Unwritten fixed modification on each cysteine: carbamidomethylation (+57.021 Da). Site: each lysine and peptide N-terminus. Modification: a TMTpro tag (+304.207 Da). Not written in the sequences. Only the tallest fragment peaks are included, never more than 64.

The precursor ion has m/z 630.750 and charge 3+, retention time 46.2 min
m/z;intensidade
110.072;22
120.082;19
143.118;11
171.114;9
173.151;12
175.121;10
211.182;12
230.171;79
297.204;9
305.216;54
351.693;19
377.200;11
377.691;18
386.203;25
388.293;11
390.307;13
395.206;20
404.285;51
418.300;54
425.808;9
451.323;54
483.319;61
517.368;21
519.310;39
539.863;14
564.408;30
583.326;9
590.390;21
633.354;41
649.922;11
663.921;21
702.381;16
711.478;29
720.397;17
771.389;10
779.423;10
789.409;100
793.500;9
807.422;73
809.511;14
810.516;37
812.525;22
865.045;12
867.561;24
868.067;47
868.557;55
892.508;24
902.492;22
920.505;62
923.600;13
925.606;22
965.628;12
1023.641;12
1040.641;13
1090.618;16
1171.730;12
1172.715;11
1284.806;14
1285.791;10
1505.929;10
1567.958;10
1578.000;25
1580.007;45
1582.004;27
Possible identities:
- LKDLTFLK (prob. 99%)
Elemental formula: C71[13C]21H155N13[15N]6O21; Theoretical neutral mass: 1889.2172 Da; Share of listed intensity explained: 28%; Bonds covered: 7 of 7; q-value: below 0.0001; Organism: Mus musculus; Precursor neutral mass: 1889.228 Da
Ions assigned: 451.323 [y1]; 564.408 [y2]; 711.478 [y3]; 812.525 [y4]; 925.606 [y5]; 1040.641 [y6]; 418.300 [b1]; 425.808 [b2²⁺]; 965.628 [b3]; 483.319 [b3²⁺]; 539.863 [b4²⁺]; 590.390 [b5²⁺]; 663.921 [b6²⁺]; 390.307 [a1]; 120.082 [imm. F]; 305.216 [whole tag]

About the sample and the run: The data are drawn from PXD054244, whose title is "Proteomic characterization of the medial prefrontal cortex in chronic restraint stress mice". Organism of origin: Mus musculus. Recorded for this sample: material: medial prefrontal cortex. Digestion: trypsin. The spectra were recorded on Orbitrap Fusion Lumos.